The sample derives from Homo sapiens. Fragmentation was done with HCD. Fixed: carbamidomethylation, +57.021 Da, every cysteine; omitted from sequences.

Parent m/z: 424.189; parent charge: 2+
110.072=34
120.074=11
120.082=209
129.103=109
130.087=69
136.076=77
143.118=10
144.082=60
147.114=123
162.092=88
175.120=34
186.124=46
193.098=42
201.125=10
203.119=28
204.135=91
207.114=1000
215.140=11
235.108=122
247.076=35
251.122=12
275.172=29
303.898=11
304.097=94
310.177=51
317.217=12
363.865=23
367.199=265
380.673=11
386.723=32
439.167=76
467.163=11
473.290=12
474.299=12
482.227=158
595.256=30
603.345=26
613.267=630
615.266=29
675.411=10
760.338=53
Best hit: SFMDGYK
Confidence: firm, 99%
Lower-ranked matches: nothing close
Chemical formula: C38H54N8O12S
Theoretical neutral mass: 846.3582 Da
Share of listed intensity explained: 80%
Protein match: Tyrosine-protein phosphatase non-receptor type 9 (PTPN9, P43378)
Location: 361-367
Stretches of unproven order: none
Peak assignments:
y1	147.114
y2	310.177
y3	367.199
y4	482.227
y5	613.267
y6	760.338
y6++	380.673
b2	235.108
y1-H2O	129.103
y1-NH3	130.087
y5-H2O	595.256
a2	207.114
MD internal	247.076
MDG internal	304.097
MDGY internal	467.163
imm. F	120.082
imm. Y	136.076